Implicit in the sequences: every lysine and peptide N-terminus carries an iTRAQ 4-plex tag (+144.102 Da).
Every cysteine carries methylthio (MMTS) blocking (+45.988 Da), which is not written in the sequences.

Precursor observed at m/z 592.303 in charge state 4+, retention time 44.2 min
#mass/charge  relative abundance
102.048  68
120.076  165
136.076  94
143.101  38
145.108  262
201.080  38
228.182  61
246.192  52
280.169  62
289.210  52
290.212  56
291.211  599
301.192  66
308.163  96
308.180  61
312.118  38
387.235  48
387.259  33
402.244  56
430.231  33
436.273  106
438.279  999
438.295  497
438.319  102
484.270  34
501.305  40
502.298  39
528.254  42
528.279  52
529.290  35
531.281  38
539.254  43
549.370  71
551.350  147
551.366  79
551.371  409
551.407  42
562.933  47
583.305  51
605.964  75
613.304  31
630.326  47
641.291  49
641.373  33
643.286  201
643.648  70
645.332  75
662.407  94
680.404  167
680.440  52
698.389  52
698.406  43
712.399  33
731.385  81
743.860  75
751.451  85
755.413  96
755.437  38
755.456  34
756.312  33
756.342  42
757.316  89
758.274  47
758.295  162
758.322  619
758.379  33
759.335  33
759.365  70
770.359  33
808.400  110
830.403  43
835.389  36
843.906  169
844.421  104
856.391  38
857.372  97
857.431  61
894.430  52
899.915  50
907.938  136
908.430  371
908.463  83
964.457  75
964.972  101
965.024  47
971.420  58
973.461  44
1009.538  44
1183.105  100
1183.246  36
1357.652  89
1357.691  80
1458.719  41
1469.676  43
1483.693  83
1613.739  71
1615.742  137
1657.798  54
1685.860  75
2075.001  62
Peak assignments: 438.28 is y2, 758.32 is b5, 291.21 is y1, 908.43 is b13 2+, 145.11 is whole tag, 643.29 is b4, 843.91 is b12 2+, 680.40 is y4, 1615.74 is b11, 964.97 is b14 2+, 857.37 is b6, 755.41 is y10 2+, 662.41 is y4-H2O, 136.08 is Imm-Y, 1357.65 is b9, 751.45 is y5, 551.37 is y3, 645.33 is internal-NKEE, 743.86 is b10 2+, 971.42 is b7, 402.24 is internal-KE, 698.39 is y9 2+, 899.92 is b13-NH3 2+, 1009.54 is y7, 1469.68 is b10-NH3, 528.25 is b3, 835.39 is b12-NH3 2+, 641.37 is y8 2+
Proposed peptides:
1. YYGDDVNNKEEAELFK (confident)
PTMs: only the fixed ones
Elemental formula: C98[13C]9H160N23[15N]3O34
Bonds covered: 13 of 15

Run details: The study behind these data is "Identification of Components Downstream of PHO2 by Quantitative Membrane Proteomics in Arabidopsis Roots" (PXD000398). Source organism: Arabidopsis thaliana. Sample conditions: material: root; fraction: SCX fraction 48. enzyme=trypsin. The instrument in this experiment was TripleTOF 5600.